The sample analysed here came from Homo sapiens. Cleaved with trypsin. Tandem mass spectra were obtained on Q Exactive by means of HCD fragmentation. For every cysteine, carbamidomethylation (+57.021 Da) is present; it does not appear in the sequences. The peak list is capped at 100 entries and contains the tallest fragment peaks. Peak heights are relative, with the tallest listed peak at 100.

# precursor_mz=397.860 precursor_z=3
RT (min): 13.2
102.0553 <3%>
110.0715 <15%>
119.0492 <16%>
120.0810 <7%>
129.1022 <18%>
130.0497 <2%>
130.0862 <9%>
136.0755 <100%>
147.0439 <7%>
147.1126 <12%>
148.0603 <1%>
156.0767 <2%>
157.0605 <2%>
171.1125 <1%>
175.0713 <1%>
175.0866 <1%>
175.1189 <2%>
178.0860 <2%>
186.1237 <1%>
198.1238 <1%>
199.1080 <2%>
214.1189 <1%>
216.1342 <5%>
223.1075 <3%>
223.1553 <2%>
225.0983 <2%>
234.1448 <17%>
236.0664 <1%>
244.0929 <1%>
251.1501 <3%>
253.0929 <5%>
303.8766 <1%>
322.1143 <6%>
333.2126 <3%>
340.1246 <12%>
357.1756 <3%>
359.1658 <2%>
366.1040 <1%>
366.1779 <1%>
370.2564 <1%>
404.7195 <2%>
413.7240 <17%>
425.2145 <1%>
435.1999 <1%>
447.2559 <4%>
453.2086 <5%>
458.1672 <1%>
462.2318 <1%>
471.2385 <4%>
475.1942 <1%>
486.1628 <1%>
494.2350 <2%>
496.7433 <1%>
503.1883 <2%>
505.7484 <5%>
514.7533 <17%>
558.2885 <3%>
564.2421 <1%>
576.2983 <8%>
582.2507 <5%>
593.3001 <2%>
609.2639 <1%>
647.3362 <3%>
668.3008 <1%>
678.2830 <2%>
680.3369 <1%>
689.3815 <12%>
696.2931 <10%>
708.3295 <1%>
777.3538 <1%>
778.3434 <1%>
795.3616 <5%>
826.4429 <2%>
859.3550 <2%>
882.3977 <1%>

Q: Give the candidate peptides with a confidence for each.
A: YSDHLENVSK (0.99)

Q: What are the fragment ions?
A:
- imm(E), 102.0553
- imm(H), 110.0715
- y(1)-H2O, 129.1022
- y(1)-NH3, 130.0862
- imm(Y), 136.0755
- y(1), 147.1126
- int(NV-CO), 186.1237
- int(NV), 214.1189
- y(2)-H2O, 216.1342
- a(2), 223.1075
- int(HL-CO), 223.1553
- int(DH-CO), 225.0983
- y(2), 234.1448
- int(EN), 244.0929
- int(HL), 251.1501
- int(DH), 253.0929
- int(SDH-H2O), 322.1143
- y(3), 333.2126
- int(SDH), 340.1246
- int(LEN), 357.1756
- int(DHL), 366.1779
- y(7)-H2O++, 404.7195
- y(7)++, 413.7240
- y(4), 447.2559
- int(SDHL), 453.2086
- y(8)-H2O++, 462.2318
- y(8)++, 471.2385
- a(4), 475.1942
- int(HLEN), 494.2350
- b(4), 503.1883
- y(9)-H2O++, 505.7484
- y(9)++, 514.7533
- y(5)-H2O, 558.2885
- y(5), 576.2983
- y(6), 689.3815
- y(7), 826.4429
- b(7), 859.3550